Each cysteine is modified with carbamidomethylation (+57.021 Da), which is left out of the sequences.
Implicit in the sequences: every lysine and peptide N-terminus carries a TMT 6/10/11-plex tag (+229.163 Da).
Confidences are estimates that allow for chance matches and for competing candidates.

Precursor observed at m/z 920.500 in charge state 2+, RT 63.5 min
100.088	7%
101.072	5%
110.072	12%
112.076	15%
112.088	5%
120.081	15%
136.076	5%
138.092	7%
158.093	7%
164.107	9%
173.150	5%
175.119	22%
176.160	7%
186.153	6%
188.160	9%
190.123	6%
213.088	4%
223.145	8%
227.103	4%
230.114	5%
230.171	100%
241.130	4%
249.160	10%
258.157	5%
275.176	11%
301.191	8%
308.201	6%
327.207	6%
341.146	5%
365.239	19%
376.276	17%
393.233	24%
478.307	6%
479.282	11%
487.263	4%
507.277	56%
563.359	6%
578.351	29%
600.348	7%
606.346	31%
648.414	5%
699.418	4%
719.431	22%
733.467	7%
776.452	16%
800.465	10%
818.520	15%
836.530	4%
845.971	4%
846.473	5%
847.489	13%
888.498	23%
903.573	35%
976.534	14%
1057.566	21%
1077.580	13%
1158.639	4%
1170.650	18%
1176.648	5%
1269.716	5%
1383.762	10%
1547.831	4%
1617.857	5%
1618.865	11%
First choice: YNVLGAETVLTQM[Oxidation]R - 0.99
Formula: C77[13C]4H135N20[15N]O25S | Theoretical neutral mass: 1838.9763 Da | Matched intensity: 64% | Cleavages seen: 10 of 13 | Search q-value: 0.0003 | Organism: Mus musculus | Measured neutral mass: 1838.985 Da
Identified fragments: 101.072 = Imm-Q; 112.088 = Imm-R-NH3; 136.076 = Imm-Y; 158.093 = y1-NH3; 175.119 = y1; 230.171 = cleaved tag; 258.157 = y2-CH4SO; 365.239 = a1; 393.233 = b1; 479.282 = a2; 487.263 = y4-CH4SO; 507.277 = b2; 578.351 = a3; 600.348 = y5-CH4SO; 606.346 = b3; 699.418 = y6-CH4SO; 719.431 = b4; 776.452 = b5; 800.465 = y7-CH4SO; 847.489 = b6; 888.498 = prec-CH4SO²⁺; 976.534 = b7; 1057.566 = y10-CH4SO; 1077.580 = b8; 1158.639 = b9-H2O; 1170.650 = y11-CH4SO; 1176.648 = b9; 1269.716 = y12-CH4SO; 1383.762 = y13-CH4SO

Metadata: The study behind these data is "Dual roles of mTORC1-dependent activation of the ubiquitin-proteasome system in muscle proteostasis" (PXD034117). Origin (species): Mus musculus. Conditions of this sample: material: skeletal muscle. The digestion used trypsin. The spectra were recorded on Q Exactive HF.